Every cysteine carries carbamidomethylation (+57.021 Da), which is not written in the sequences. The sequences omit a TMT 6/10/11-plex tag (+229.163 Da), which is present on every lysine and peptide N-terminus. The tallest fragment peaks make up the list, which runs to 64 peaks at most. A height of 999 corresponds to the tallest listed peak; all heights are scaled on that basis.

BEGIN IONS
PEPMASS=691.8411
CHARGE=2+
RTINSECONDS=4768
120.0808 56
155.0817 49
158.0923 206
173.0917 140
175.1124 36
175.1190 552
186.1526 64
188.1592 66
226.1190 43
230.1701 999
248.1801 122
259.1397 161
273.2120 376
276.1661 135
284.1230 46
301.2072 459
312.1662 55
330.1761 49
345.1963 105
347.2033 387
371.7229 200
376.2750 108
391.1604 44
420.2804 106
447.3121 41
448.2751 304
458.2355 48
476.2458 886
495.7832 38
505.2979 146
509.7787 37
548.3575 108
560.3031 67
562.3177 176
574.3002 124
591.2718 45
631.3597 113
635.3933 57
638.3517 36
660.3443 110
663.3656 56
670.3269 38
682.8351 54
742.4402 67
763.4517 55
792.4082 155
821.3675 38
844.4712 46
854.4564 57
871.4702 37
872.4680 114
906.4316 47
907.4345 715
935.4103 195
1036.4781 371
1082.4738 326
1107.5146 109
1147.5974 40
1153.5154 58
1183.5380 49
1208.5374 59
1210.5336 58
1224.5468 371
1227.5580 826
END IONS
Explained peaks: 175.1190: y1 +R, 276.1661: y2 +T, 347.2033: y3 +A, 476.2458: y4 +E, 591.2718: y5 +D, 821.3675: y7 +ET, 935.4103: y9 +GG, 1082.4738: y10 +F, 301.2072: b1 +A, 448.2751: b2 +F, 505.2979: b3 +G, 562.3177: b4 +G, 792.4082: b6 +ET, 907.4345: b7 +D, 1036.4781: b8 +E, 1107.5146: b9 +A, 158.0923: y1-NH3, 259.1397: y2-NH3, 330.1761: y3-NH3, 458.2355: y4-H2O, 273.2120: a1, 420.2804: a2, 682.8351: parent-H2O(2+), 155.0817: internal-AT-H2O, 173.0917: internal-AT, 391.1604: internal-FGGE, 120.0808: Imm-F, 230.1701: cleaved tag
First choice: AFGGETDEATR (probable)
Formula: C55[13C]4H92N15[15N]O22 | Calculated mass: 1381.6677 Da | Mass error: -0.0 ppm | Explained intensity: 67% | Backbone bonds with an ion: 9 of 10 | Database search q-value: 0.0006 | Organism: Homo sapiens | Measured neutral mass: 1381.668 Da | Order taken from the database: E5-T6

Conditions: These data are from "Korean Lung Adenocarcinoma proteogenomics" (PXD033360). Organism(s): Homo sapiens. Conditions of this sample: material: lung tissue; clinical group: never-smoker lung adenocarcinoma without EGFR or ALK alteration; extract: tryptic peptides, high-pH reversed-phase fraction, global proteome; fraction: 12. Digestion: trypsin. Note that the data were acquired on Q Exactive with HCD fragmentation.